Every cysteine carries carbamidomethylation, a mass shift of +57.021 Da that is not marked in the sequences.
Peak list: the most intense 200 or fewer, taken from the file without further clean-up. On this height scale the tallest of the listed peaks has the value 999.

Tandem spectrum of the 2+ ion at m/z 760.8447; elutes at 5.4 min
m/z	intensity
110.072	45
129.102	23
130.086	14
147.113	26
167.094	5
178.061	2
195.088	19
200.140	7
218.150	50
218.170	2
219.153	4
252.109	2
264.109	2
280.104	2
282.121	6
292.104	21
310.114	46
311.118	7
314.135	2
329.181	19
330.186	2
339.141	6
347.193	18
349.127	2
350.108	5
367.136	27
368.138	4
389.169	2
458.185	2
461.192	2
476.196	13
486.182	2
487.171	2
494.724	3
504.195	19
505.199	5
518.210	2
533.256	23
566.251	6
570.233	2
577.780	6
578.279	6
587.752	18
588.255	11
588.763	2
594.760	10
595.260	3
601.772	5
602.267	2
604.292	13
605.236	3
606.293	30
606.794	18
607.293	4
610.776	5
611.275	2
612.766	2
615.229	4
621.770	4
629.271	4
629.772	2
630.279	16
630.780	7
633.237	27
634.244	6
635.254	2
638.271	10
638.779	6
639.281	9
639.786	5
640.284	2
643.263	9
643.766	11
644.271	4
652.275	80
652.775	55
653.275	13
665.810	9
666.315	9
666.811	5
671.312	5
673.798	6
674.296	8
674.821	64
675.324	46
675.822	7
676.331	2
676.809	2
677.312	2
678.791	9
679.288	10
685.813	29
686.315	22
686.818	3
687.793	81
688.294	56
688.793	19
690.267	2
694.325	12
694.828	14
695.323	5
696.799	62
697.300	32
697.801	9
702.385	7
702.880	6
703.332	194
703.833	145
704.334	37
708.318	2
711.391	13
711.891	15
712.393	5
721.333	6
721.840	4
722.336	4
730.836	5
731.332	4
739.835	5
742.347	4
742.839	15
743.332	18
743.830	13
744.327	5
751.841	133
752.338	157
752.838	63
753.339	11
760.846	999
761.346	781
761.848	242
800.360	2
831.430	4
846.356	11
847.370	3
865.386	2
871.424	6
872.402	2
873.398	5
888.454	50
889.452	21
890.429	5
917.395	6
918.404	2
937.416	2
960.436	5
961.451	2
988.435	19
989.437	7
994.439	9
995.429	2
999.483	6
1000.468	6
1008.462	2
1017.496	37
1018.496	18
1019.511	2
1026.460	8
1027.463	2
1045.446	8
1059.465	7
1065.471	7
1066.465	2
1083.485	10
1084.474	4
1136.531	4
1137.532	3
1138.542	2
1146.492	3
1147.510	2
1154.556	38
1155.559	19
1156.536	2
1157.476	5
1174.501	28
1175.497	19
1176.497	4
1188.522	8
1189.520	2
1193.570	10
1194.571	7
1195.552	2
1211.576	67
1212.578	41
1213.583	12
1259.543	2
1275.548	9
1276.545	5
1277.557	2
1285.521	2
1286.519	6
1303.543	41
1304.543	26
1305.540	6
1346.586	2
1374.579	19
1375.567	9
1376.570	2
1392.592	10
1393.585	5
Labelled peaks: y1 +K (147.11), y2 +A (218.15), y3 +E (347.19), y5 +GE (533.26), y6 +A (604.29), y8 +RA (831.43), y9 +G (888.45), y10 +E (1017.50), y11 +H (1154.56), y11(2+) (577.78), y12 +G (1211.58), y12(2+) (606.29), y13(2+) +H (674.82), y14(2+) +G (703.33), b3 +DGH (310.11), b4 +G (367.14), b5 +H (504.20), b6 +E (633.24), b8 +GR (846.36), b9 +A (917.40), b10 +A (988.44), b10(2+) (494.72), b11 +G (1045.45), b12 +E (1174.50), b12(2+) (587.75), b13 +E (1303.54), b13(2+) (652.28), b14 +A (1374.58), b14(2+) (687.79), y1-18 (129.10), y1-17 (130.09), y2-18 (200.14), y3-18 (329.18), y9-17 (871.42), y10-18 (999.48), y10-17 (1000.47), y12-18 (1193.57), y13-18(2+) (665.81), y14-18(2+) (694.33), b3-18 (292.10), b4-18 (349.13), b5-18 (486.18), b6-18 (615.23), b12-17 (1157.48), b13-18 (1285.52), b13-17 (1286.52), b13-18(2+) (643.26), b13-17(2+) (643.77), b14-18(2+) (678.79), a3 (282.12), a4 (339.14), a10 (960.44), a13 (1275.55), a14 (1346.59), precursor-18(2+) (751.84), precursor-17(2+) (752.34), precursor(2+) (760.85), internal-GH-28 (167.09), internal-GH (195.09), internal-GHG (252.11), internal-GHGH (389.17), internal-HGHE (461.19), immonium H (110.07), y2+i (219.15), b3+i (311.12), y3-18+i (330.19), b4+i (368.14), b5+i (505.20), y11(2+)+i (578.28), b12(2+)+i (588.26), b12(2+)+2i (588.76), y12(2+)+i (606.79), y12(2+)+2i (607.29), b6+i (634.24), b13-17(2+)+i (644.27), b13(2+)+i (652.78), b13(2+)+2i (653.28), y13-18(2+)+i (666.32), y13-18(2+)+2i (666.81), y13(2+)+i (675.32), y13(2+)+2i (675.82), b14-18(2+)+i (679.29), b14(2+)+i (688.29), b14(2+)+2i (688.79), y14-18(2+)+i (694.83), y14-18(2+)+2i (695.32), y14(2+)+i (703.83), y14(2+)+2i (704.33), precursor-17(2+)+i (752.84), precursor-17(2+)+2i (753.34), precursor(2+)+i (761.35), precursor(2+)+2i (761.85), y9+i (889.45), b9+i (918.40), b10+i (989.44), y10+i (1018.50), y11+i (1155.56), b12+i (1175.50), b12+2i (1176.50), y12-18+i (1194.57), y12+i (1212.58), y12+2i (1213.58), a13+i (1276.55), a13+2i (1277.56), b13+i (1304.54), b13+2i (1305.54)
Call: DGHGHEGRAAGEEAK
How sure: 0.99
Modified residues: none
Formula: C60H93N23O24
Precursor error: -1.0 ppm
Share of listed intensity explained: 88%
Bond coverage: 14 of 14
Species: Homo sapiens
Precursor neutral mass: 1519.675 Da
Order not shown by the fragments: none

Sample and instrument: The sample derives from Homo sapiens. Experimental condition: strain: U2OS; treatment: hydroxyurea; time: 24 h; extract: His10-SUMO-2 conjugate purification (denaturing). Protein cleavage by trypsin. Peptides were fragmented with HCD.